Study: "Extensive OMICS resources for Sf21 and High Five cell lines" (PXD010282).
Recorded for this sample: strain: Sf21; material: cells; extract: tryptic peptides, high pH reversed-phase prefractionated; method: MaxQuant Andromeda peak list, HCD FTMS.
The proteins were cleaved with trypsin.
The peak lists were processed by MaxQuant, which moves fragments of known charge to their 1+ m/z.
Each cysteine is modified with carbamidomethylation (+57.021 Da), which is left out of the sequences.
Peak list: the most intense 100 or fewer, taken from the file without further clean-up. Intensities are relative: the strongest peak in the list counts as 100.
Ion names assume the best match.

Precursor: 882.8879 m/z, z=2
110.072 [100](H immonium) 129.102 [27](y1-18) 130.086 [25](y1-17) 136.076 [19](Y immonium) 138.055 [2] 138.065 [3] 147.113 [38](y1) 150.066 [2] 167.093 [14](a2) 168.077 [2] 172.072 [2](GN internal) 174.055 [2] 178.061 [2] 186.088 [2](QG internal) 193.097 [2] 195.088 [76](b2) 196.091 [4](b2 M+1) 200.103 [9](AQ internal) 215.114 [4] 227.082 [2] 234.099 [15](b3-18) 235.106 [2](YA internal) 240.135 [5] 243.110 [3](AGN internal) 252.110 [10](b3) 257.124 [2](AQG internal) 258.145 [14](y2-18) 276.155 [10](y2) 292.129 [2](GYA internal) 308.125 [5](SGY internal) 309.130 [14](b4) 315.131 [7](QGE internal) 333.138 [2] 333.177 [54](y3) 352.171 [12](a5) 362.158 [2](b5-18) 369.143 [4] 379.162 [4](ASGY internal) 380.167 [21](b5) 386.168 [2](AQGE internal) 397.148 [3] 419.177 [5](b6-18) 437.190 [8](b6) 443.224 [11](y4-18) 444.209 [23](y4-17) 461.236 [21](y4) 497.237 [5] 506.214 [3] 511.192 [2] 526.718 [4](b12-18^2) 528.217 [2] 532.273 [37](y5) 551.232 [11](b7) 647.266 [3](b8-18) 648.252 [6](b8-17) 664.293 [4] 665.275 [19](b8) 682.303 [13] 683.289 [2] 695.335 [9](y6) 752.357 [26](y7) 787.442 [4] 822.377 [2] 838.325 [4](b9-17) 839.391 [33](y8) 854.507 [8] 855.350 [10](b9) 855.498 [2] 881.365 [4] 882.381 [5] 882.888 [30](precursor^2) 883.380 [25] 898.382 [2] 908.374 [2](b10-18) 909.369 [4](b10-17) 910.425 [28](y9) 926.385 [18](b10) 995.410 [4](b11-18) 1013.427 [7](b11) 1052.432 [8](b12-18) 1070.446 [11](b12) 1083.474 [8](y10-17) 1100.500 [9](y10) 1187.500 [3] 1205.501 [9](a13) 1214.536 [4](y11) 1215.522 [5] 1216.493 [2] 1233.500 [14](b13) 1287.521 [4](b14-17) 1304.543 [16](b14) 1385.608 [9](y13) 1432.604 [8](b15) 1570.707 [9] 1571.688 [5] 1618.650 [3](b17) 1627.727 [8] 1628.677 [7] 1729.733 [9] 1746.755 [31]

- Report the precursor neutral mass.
  M = (m/z − 1.00728) × 2 = 1763.761 Da.

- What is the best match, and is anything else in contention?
  * HGGGAGNNW(kyn)ASGYAQGEK [0.90]

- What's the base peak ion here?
  The peak at m/z 110.072 belongs to H immonium, i.e. the immonium ion of histidine.